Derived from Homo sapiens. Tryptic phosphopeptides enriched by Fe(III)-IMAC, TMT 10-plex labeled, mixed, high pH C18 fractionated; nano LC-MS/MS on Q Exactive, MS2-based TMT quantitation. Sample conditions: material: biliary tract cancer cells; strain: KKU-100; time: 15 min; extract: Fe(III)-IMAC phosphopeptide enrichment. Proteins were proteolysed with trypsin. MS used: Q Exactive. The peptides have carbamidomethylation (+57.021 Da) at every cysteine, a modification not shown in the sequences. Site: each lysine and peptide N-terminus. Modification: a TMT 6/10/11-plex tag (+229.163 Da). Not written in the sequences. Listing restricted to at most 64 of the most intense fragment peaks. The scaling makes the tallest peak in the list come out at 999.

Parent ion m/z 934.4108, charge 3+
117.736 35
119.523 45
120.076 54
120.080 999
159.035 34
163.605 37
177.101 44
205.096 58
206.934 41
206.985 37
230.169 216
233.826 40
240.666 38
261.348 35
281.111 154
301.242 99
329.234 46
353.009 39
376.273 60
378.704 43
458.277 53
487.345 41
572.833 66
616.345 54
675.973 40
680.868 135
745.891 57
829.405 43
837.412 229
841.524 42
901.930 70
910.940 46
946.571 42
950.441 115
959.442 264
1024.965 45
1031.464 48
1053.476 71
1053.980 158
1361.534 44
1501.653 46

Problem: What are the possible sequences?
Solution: VEAKEESEES(ph)DEDMGFGLFD - secure, 98%

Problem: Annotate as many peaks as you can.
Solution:
y2	281.11
b1	329.23
b2	458.28
b6 2+	572.83
b7 2+	616.35
b8 2+	680.87
b11-H3PO4 2+	837.41
b12-H3PO4 2+	901.93
b13-H3PO4 2+	959.44
b14-H3PO4 2+	1024.97
b15-H3PO4 2+	1053.48
a1	301.24
int(GF-CO)	177.10
int(GF)	205.10
immonium F	120.08
intact tag	230.17
b15-H3PO4 2+ 13C	1053.98